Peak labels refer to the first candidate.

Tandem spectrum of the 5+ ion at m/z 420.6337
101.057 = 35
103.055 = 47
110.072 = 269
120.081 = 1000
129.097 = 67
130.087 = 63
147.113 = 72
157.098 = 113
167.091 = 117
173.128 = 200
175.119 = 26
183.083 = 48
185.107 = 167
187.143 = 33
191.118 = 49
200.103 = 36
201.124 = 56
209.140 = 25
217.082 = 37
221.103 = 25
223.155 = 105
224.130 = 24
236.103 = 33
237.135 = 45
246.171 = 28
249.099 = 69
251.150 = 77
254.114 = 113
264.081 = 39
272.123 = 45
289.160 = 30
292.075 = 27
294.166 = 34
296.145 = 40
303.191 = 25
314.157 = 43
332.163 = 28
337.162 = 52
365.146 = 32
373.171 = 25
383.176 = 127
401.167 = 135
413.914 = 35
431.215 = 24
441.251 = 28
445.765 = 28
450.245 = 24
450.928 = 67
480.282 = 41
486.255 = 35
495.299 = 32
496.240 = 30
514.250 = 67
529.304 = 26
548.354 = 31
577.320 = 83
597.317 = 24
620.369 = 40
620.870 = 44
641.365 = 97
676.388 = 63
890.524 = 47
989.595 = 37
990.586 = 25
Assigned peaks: 147.113 (y1), 577.320 (y4), 676.388 (y5), 890.524 (y7), 445.765 (y7^2+), 989.595 (y8), 495.299 (y8^2+), 620.369 (y10^2+), 413.914 (y10^3+), 480.282 (y12^3+), 529.304 (y13^3+), 272.123 (b3), 401.167 (b4), 514.250 (b5), 130.087 (y1-17), 254.114 (b3-18), 496.240 (b5-18), 157.098 (a2), 373.171 (a4), 486.255 (a5), 173.128 (int(VT-28)), 200.103 (int(AQ)), 201.124 (int(VT)), 209.140 (int(VH-28)), 217.082 (int(SE)), 223.155 (int(HI-28)), 237.135 (int(VH)), 251.150 (int(HI)), 337.162 (int(AQH)), 431.215 (int(VHH(+57.02))), 450.245 (int(AQHI)), 110.072 (Imm-H), 120.081 (Imm-F), 620.870 (y10^2+ isotope)
Proposed peptide: SPSELFAQHIVTIVHH(+57.02)VK
Confidence in the match: outside chance
Alternative assignments: SPSELFAQHIVTIVH(+57.02)HVK [outside chance]

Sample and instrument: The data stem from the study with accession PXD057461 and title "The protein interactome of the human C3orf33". This sample is of Homo sapiens origin. Sample conditions: strain: U2OS; material: cells; genotype: stable expression of 3xFlag-tagged C3orf33; treatment: anti-Flag affinity purification; medium: DMEM high glucose with 10% FBS; extract: anti-Flag bead eluate (3xFlag peptide competition). Protease for the digest: trypsin. Instrument for these spectra: Q Exactive.